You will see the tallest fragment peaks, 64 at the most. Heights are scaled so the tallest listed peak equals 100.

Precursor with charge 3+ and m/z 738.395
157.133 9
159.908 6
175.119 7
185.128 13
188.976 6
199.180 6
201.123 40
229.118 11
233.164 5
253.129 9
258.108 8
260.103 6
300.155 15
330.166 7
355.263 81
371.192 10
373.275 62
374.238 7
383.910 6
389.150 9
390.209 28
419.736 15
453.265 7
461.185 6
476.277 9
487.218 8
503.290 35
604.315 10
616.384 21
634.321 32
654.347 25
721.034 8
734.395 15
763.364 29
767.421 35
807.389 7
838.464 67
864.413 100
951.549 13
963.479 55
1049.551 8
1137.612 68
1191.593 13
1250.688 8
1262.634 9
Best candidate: N[Deamidated]AKPELIALADLVTEMEQVK
Confidence: 0.95
Elemental formula: C97H165N23O33S
Matched intensity: 64%
Backbone bonds with an ion: 11 of 19
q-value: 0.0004
Source protein: Corrinoid adenosyltransferase (Pden_2529, A1B522)
Protein positions: 169-188
Taxon: Paracoccus denitrificans
Peak assignments:
157.133 9 int. IA-CO
159.908 6 ?
175.119 7 ?
185.128 13 int. IA
188.976 6 ?
199.180 6 ?
201.123 40 int. VT
229.118 11 int. DL
233.164 5 ?
253.129 9 ?
258.108 8 int. EQ
260.103 6 ?
300.155 15 int. LAD
330.166 7 int. VTE
355.263 81 ?
371.192 10 int. ALAD
373.275 62 ?
374.238 7 y(3)+
383.910 6 ?
389.150 9 int. MEQ
390.209 28 ?
419.736 15 b(8)++
453.265 7 ?
461.185 6 ?
476.277 9 b(9)++
487.218 8 ?
503.290 35 ?
604.315 10 ?
616.384 21 ?
634.321 32 y(5)+
654.347 25 b(6)+
721.034 8 ?
734.395 15 ?
763.364 29 y(6)+
767.421 35 b(7)+
807.389 7 ?
838.464 67 b(8)+
864.413 100 y(7)+
951.549 13 b(9)+
963.479 55 y(8)+
1049.551 8 ?
1137.612 68 b(11)+
1191.593 13 y(10)+
1250.688 8 b(12)+
1262.634 9 y(11)+

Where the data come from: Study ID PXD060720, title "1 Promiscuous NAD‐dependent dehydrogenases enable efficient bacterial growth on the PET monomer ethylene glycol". organism=Paracoccus denitrificans SD1. The sample: material: cells. Peptides were produced with trypsin as the protease. Spectra from Orbitrap Exploris 480, fragmentation method HCD.